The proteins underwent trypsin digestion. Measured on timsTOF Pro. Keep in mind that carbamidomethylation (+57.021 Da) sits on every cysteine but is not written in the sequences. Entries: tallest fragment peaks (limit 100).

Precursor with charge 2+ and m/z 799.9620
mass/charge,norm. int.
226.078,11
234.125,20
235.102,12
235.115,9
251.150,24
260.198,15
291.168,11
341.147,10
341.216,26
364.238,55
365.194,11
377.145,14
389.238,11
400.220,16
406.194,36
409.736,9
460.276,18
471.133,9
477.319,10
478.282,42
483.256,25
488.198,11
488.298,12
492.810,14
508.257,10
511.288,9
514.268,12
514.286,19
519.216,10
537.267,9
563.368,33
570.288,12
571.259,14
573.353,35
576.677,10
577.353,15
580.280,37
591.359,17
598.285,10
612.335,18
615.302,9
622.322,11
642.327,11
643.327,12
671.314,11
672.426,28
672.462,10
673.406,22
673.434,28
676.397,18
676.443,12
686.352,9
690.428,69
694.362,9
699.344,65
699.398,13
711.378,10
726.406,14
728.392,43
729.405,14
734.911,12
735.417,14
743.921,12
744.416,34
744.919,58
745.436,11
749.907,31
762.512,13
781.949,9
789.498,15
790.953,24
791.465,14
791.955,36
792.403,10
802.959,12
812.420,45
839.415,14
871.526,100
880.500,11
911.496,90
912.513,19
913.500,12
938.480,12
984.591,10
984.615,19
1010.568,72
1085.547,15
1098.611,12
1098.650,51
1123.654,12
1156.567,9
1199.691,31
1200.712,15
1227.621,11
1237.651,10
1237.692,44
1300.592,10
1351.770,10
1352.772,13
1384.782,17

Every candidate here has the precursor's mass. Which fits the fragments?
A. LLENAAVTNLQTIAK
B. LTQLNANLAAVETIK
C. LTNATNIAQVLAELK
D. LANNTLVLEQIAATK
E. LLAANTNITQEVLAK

C.

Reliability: 99%
Identified fragments: y2 = 260.198 | int QVL = 341.216 | y3 = 389.238 | b4 = 400.220 | y4 = 460.276 | b5-H2O = 483.256 | y9^2+ = 492.810 | y5 = 573.353 | y11-H2O^2+ = 591.359 | b6-NH3 = 598.285 | b6 = 615.302 | y6 = 672.426 | b7-NH3 = 711.378 | b7 = 728.392 | y14-NH3^2+ = 734.911 | y14-NH3^2+ isotope = 735.417 | prec-H2O^2+ = 790.953 | y8 = 871.526 | y9 = 984.615 | y10 = 1098.650 | y11 = 1199.691 | y13 = 1384.782